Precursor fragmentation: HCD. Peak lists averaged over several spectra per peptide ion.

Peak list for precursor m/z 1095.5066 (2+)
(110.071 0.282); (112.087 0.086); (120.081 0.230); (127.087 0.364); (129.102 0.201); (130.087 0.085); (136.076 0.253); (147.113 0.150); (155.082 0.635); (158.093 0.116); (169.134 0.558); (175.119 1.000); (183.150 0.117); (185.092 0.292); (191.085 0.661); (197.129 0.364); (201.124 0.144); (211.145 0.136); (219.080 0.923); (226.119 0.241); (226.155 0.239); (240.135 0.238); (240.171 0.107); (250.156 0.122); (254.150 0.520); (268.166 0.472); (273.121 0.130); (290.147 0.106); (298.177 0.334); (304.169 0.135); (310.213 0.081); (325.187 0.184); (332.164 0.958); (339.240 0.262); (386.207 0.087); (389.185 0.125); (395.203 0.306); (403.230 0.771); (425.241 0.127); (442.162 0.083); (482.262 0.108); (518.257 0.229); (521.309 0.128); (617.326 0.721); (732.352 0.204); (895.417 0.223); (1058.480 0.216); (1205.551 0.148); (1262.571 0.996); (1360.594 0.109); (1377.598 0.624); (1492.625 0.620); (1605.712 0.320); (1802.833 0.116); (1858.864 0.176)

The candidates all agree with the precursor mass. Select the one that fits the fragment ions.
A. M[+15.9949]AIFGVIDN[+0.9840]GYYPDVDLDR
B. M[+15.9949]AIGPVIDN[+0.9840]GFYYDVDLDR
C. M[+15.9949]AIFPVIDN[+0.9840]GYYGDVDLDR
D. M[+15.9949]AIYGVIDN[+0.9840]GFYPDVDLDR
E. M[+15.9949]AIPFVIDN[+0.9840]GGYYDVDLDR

Answer: B
b and y ions matched in the spectrum: 9 for A, 17 for B, 9 for C, 9 for D and 11 for E.

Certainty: very high
Peak labels: 112.087 [immonium R-17] | 120.081 [immonium F] | 136.076 [immonium Y] | 155.082 [b2-64] | 158.093 [y1-17] | 169.134 [int(PV-28)] | 175.119 [y1] | 191.085 [a2] | 197.129 [int(PV)] | 219.080 [b2] | 254.150 [int(GPV)] | 268.166 [b3-64] | 273.121 [y2-17] | 290.147 [y2] | 304.169 [a3] | 310.213 [int(PVI)] | 325.187 [b4-64] | 332.164 [b3] | 386.207 [y3-17] | 389.185 [b4] | 403.230 [y3] | 425.241 [int(PVID)] | 442.162 [int(YYD)] | 518.257 [y4] | 521.309 [b6-64] | 617.326 [y5] | 732.352 [y6] | 895.417 [y7] | 1058.480 [y8] | 1205.551 [y9] | 1262.571 [y10] | 1377.598 [y11] | 1492.625 [y12] | 1605.712 [y13] | 1858.864 [y16]